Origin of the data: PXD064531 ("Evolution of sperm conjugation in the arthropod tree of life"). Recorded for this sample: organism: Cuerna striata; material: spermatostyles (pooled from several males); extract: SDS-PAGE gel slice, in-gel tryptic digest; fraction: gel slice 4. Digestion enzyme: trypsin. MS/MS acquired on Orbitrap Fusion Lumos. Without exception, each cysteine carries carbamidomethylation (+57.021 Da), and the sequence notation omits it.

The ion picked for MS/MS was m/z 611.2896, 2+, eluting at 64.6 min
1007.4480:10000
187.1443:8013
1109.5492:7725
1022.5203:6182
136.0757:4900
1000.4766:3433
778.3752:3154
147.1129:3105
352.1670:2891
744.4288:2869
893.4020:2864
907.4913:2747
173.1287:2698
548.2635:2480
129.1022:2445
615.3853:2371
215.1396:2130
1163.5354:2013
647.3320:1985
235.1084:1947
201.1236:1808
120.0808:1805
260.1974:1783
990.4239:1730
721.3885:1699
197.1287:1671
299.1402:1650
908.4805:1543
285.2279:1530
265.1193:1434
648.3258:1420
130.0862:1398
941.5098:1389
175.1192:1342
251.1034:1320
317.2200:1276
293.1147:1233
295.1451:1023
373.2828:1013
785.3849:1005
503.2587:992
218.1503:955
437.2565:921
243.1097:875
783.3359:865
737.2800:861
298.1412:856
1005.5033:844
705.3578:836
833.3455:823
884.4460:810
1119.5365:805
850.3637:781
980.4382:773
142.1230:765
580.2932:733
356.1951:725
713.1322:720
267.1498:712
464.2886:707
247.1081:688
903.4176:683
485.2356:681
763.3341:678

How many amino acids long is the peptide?
Length: 10 residues.

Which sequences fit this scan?
TLNDMVNQMR - high

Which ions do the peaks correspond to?
ion	m/z
y1	175.1192
y4	548.2635
y5	647.3320
y6	778.3752
y7	893.4020
y8	1007.4480
b2	215.1396
y8-NH3	990.4239
b2-H2O	197.1287
a2	187.1443
Probable co-eluting peptide: LSDYENQLLK, 2+, precursor 611.82. Ions: y1 147.1129, b2 201.1236, y2 260.1974, y3 373.2828, y5 615.3853, y6 744.4288, b7 850.3637, y7 907.4913, y8 1022.5203, y9 1109.5492